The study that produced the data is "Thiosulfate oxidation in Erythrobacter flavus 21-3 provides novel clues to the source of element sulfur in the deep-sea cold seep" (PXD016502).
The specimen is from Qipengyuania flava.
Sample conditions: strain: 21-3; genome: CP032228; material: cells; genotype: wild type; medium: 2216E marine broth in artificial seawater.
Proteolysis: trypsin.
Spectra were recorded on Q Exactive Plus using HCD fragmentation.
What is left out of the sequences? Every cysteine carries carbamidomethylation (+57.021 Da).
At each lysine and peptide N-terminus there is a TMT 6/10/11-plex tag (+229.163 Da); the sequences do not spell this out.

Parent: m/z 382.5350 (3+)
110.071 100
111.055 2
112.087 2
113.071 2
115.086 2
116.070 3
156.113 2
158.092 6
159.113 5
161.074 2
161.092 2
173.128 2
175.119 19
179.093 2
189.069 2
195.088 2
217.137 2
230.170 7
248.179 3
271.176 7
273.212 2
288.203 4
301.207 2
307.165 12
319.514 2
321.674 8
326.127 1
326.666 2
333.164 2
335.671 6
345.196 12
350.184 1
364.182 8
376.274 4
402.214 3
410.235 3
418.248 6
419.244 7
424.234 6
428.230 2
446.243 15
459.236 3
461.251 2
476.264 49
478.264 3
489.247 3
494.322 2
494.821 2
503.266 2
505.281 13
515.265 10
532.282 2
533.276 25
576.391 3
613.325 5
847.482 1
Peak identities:
175.119 → y1+ +R
288.203 → y2+ +I
419.244 → y3+ +M
476.264 → y4+ +G
613.325 → y5+ +H
307.165 → y5++
345.196 → b1+ +D
446.243 → b2+ +T
533.276 → b3+ +S
335.671 → b4++ +H
364.182 → b5++ +G
158.092 → y1-NH3+
271.176 → y2-NH3+
402.214 → y3-NH3+
459.236 → y4-NH3+
428.230 → b2-H2O+
515.265 → b3-H2O+
326.666 → b4-H2O++
418.248 → a2+
505.281 → a3+
161.074 → internal GM-CO
189.069 → internal GM
195.088 → internal HG
326.127 → internal HGM
110.071 → imm(H)
112.087 → imm(R-NH3)
230.170 → intact tag
Candidate: DTSHGMIR
Confidence: 99%
PTMs: only the fixed ones | Chemical formula: C44[13C]4H81N14[15N]O15S | Precursor mass error: -2.6 ppm | Intensity explained: 81% | Species: Qipengyuania flava | Precursor neutral mass: 1144.583 Da | Residues the ladder does not order: none